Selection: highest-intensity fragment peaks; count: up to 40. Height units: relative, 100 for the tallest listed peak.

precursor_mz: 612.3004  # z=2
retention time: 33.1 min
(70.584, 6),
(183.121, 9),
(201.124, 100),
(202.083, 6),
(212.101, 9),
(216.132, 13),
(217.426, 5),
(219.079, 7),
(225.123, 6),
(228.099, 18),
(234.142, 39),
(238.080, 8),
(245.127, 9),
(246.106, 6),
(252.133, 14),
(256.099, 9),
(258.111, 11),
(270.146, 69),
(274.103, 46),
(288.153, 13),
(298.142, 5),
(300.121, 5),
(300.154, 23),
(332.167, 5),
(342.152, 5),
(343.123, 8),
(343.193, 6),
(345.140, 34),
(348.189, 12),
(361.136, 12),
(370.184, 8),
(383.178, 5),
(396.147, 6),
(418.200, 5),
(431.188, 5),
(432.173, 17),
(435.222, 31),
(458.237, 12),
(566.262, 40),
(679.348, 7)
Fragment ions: 234.142 = y2 +SK, 348.189 = y3 +N, 435.222 = y4 +S, 566.262 = y5 +M, 679.348 = y6 +I, 201.124 = b2 +LS, 288.153 = b3 +S, 216.132 = y2-H2O, 418.200 = y4-NH3, 270.146 = b3-H2O, 202.083 = SN internal, 219.079 = MS internal, 258.111 = ADA internal, 274.103 = SAD internal, 300.154 = DAI internal, 332.167 = IMS internal, 345.140 = SADA internal, 361.136 = SSAD internal
Assignment: LSSADAIMSNSK (0.99)
Modifications: none | Formula: C49H86N14O20S | Calculated mass: 1222.5864 Da | Share of listed intensity explained: 72% | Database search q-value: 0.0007 | Protein: Globin A1 (GLNA1, M3WVZ4) | Organism: Felis catus | Measured neutral mass: 1222.586 Da | Cleavage: one end was not made by the enzyme | Residues the ladder does not order: L1-S2, A4-A6, S11-K12

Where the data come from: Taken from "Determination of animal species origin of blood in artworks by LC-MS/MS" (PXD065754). The peptides come from proteins digested with trypsin. Data were collected on timsTOF HT.